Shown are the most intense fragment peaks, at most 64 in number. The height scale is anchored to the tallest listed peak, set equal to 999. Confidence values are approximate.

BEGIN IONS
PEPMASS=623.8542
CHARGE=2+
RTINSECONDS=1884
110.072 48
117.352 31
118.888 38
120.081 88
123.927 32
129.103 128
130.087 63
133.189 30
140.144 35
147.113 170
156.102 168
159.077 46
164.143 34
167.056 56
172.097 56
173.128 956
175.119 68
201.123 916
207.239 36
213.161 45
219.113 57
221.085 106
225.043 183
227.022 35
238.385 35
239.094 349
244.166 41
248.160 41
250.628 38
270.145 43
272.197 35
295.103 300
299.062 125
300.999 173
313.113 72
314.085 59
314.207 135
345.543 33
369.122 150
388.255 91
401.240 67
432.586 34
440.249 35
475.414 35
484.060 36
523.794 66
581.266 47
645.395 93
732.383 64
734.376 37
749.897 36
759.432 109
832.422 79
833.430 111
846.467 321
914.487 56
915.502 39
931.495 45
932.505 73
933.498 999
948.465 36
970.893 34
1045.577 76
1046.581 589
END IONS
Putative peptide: SIISSNGK[Lactyl]GAIK
Probability correct: 90%
Modified residues: lactylation on K8
Formula: C53H95N15O19
Calculated monoisotopic mass: 1245.6929 Da
Backbone bonds with an ion: 7 of 11
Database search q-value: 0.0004
Measured neutral mass: 1245.694 Da
Order not shown by the fragments: S1-I2, G7-K8, G9-I11
Matched peaks: 129.103 [y1-H2O], 130.087 [y1-NH3], 147.113 [y1], 173.128 [a2], 201.123 [b2], 314.207 [b3], 388.255 [y4], 401.240 [b4], 523.794 [y10++], 645.395 [y6], 759.432 [y7], 846.467 [y8], 933.498 [y9], 1046.581 [y10]

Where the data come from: The sample derives from Frankliniella sp. BIOUG14947-G11. Protein cleavage by trypsin. Note that the data were acquired on Q Exactive HF with HCD fragmentation.